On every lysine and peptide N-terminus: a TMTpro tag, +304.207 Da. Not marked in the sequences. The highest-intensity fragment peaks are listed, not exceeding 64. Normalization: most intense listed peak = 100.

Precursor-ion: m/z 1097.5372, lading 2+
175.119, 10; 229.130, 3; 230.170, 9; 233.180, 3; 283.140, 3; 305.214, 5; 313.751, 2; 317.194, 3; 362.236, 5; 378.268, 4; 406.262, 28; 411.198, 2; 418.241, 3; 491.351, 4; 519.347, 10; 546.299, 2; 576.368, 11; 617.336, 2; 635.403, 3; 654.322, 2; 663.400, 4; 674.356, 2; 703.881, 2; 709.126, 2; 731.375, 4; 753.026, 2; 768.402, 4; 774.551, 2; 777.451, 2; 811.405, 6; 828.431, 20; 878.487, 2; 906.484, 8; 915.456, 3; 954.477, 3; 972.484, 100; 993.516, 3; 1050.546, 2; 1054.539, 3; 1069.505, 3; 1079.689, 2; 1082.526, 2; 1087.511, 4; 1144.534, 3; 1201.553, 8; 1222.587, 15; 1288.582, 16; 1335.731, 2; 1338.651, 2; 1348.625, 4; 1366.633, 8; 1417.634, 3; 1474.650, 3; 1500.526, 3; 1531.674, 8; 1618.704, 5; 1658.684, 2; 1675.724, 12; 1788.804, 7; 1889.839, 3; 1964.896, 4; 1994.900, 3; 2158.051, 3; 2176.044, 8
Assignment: TLGSGGESGGDGSPGGAGATAAR (high)
Modifications: only the fixed ones | Calculated monoisotopic mass: 2193.0583 Da | Precursor error: +0.7 ppm | Protein: Membrane-associated progesterone receptor component 2 (Pgrmc2, Q80UU9) | Location: 12-34 | Organism: Mus musculus | Observed mass: 2193.060 Da | Peptide ends: one end was not made by the enzyme | Stretches of unproven order: G18-A19
Identified fragments:
- y1, 175.119
- y3, 317.194
- y4, 418.241
- y6, 546.299
- y7, 617.336
- y8, 674.356
- y9, 731.375
- y10, 828.431
- y11, 915.456
- y12, 972.484
- y13, 1087.511
- y14, 1144.534
- y15, 1201.553
- y16, 1288.582
- y17, 1417.634
- y18, 1474.650
- y19, 1531.674
- y20, 1618.704
- y21, 1675.724
- y22, 1788.804
- b1, 406.262
- b2, 519.347
- b3, 576.368
- b4, 663.400
- b7, 906.484
- b8, 993.516
- b9, 1050.546
- b11, 1222.587
- b13, 1366.633
- y2-NH3, 229.130
- y10-NH3, 811.405
- y12-H2O, 954.477
- y13-H2O, 1069.505
- y21-NH3, 1658.684
- b13-H2O, 1348.625
- a1, 378.268
- a2, 491.351
- a4, 635.403
- a7, 878.487
- a13, 1338.651
- int. PGGA, 283.140
- int. PGGAGA, 411.198
- cleaved tag, 305.214

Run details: Biological source: Mus musculus. Sample conditions: strain: C57BL/6J; genotype: wild type; mixed in run: ages 6, 15, 24 and 30 months. Protease: trypsin. Mass spectrometer: Orbitrap Fusion Lumos.